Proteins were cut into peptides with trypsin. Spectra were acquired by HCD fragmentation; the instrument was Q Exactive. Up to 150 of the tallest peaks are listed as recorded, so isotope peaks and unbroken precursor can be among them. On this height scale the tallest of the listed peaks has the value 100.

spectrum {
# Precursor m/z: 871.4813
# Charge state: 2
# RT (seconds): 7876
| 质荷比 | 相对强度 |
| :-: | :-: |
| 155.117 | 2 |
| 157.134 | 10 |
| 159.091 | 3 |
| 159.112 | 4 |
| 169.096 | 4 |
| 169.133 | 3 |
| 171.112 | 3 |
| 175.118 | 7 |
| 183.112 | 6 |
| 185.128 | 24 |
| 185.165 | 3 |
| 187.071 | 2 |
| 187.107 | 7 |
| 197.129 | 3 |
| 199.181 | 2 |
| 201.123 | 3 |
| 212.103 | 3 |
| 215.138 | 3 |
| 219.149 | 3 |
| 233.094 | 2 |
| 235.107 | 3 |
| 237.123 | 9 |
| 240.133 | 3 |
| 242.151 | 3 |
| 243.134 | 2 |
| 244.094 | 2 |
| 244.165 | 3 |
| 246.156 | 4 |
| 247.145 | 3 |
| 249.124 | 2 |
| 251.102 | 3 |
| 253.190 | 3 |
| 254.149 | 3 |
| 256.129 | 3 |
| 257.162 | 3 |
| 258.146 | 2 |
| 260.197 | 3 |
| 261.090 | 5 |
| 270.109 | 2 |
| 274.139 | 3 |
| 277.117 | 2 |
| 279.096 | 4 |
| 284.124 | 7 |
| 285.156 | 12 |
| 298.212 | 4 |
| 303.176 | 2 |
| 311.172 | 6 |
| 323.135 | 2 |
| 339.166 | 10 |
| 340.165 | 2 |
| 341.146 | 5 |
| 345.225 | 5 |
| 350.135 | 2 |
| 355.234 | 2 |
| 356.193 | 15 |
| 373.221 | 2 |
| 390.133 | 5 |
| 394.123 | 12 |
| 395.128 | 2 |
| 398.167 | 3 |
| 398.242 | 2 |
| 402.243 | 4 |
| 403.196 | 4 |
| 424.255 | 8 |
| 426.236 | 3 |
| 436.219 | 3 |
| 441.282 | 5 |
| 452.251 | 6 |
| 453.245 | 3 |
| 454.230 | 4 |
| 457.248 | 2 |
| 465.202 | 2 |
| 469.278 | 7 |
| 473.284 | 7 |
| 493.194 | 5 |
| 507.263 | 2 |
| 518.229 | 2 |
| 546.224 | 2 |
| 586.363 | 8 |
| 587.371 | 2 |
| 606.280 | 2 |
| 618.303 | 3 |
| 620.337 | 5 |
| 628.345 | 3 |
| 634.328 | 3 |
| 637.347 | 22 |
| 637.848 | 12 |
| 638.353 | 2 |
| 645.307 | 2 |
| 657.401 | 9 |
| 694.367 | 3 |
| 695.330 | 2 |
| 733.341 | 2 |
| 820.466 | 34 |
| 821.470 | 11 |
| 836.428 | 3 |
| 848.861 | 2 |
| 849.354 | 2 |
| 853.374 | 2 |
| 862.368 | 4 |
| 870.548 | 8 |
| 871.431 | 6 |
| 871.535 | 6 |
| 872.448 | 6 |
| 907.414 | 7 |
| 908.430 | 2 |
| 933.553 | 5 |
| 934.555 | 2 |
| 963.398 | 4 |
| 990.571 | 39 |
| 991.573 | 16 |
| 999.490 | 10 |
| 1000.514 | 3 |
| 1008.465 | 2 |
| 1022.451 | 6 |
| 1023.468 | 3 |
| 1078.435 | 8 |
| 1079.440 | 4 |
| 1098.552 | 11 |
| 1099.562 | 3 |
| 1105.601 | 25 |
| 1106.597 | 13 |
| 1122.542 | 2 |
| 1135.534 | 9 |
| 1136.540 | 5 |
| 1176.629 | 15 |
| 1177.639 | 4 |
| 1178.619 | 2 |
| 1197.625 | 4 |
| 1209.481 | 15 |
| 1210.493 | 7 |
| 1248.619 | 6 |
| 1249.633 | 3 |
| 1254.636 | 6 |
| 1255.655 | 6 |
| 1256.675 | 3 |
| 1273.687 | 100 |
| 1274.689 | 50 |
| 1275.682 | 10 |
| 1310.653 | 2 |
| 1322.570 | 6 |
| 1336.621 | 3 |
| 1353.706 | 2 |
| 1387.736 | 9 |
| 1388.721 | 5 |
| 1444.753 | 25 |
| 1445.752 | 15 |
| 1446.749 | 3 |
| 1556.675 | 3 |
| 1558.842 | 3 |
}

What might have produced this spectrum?
1. IAIGNPADGIYALQVAR 99%

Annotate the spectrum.
m/z 157.134: a2
m/z 169.096: internal-PA
m/z 171.112: internal-IG
m/z 175.118: y1
m/z 185.128: b2
m/z 187.071: internal-AD
m/z 212.103: internal-NP
m/z 235.107: internal-YA
m/z 242.151: internal-LQ
m/z 244.094: internal-ADG
m/z 246.156: y2
m/z 284.124: internal-PAD
m/z 285.156: internal-IGN
m/z 298.212: b3
m/z 341.146: internal-PADG
m/z 345.225: y3
m/z 355.234: b4
m/z 356.193: internal-AIGN
m/z 398.167: internal-NPAD
m/z 441.282: a5
m/z 452.251: b5-NH3
m/z 454.230: internal-PADGI
m/z 469.278: b5
m/z 473.284: y4
m/z 586.363: y5
m/z 587.371: y5 isotope
m/z 620.337: b7-NH3
m/z 628.345: y12-H2O++
m/z 637.347: y12++
m/z 637.848: y12++ isotope
m/z 638.353: y12++ 2nd isotope
m/z 657.401: y6
m/z 694.367: y13++
m/z 820.466: y7
m/z 821.470: y7 isotope
m/z 933.553: y8
m/z 934.555: y8 isotope
m/z 990.571: y9
m/z 991.573: y9 isotope
m/z 1105.601: y10
m/z 1106.597: y10 isotope
m/z 1176.629: y11
m/z 1177.639: y11 isotope
m/z 1256.675: y12-NH3
m/z 1273.687: y12
m/z 1274.689: y12 isotope
m/z 1275.682: y12 2nd isotope
m/z 1387.736: y13
m/z 1444.753: y14
m/z 1445.752: y14 isotope
m/z 1446.749: y14 2nd isotope

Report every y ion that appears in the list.
y1, y2, y3, y4, y5, y6, y7, y8, y9, y10, y11, y12, y13 and y14.